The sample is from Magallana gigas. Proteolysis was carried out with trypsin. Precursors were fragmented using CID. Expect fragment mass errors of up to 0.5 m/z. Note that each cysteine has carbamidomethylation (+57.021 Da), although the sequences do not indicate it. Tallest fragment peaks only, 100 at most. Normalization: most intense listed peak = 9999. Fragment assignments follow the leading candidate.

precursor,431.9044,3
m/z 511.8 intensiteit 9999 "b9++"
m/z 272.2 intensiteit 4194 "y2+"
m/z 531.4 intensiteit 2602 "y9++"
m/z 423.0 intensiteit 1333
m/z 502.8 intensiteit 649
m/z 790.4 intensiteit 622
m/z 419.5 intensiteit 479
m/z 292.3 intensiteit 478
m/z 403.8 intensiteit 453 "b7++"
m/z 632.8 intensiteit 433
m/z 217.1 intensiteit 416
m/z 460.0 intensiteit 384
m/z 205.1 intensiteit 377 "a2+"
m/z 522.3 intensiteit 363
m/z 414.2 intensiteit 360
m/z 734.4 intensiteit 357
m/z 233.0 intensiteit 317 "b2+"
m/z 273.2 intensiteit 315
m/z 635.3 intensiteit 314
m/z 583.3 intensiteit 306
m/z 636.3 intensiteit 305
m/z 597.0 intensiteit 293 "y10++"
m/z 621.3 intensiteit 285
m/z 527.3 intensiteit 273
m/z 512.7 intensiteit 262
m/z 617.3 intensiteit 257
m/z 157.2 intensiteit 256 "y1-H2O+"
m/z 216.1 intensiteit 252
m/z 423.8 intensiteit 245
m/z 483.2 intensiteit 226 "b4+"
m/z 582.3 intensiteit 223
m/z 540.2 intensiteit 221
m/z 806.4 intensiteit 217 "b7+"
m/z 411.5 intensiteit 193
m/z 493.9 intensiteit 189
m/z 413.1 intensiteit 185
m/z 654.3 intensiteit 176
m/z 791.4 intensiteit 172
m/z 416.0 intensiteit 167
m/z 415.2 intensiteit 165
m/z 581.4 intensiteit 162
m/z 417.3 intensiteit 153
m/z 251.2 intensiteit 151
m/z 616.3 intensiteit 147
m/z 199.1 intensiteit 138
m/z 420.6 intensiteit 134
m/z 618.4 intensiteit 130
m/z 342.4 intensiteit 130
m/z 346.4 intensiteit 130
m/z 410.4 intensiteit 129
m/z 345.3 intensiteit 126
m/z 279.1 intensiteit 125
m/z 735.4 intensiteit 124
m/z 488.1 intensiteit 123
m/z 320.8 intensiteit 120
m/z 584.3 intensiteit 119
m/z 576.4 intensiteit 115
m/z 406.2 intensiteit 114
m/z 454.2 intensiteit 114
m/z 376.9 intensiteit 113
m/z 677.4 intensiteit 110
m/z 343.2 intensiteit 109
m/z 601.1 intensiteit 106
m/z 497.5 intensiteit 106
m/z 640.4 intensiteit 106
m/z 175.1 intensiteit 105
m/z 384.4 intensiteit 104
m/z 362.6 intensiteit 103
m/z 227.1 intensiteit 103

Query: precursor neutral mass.
1292.691 Da. Working: subtract the proton mass 1.00728 from the m/z, then multiply by 3.

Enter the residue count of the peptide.
It contains 11 residues.

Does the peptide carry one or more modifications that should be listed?
No.

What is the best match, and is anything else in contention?
TMLHPLLTDPR, almost certain, 99%

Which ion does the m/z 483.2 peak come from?
The annotation at m/z 483.2 is b4+, which stands for the first 4 residues (TMLH), charge 1+.

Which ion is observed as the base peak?
The peak at m/z 511.8 comes from b9++, that is, the first 9 residues (TMLHPLLTD), charge 2+.

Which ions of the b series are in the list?
b2, b4, b7 and b9.

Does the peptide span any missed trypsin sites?
None.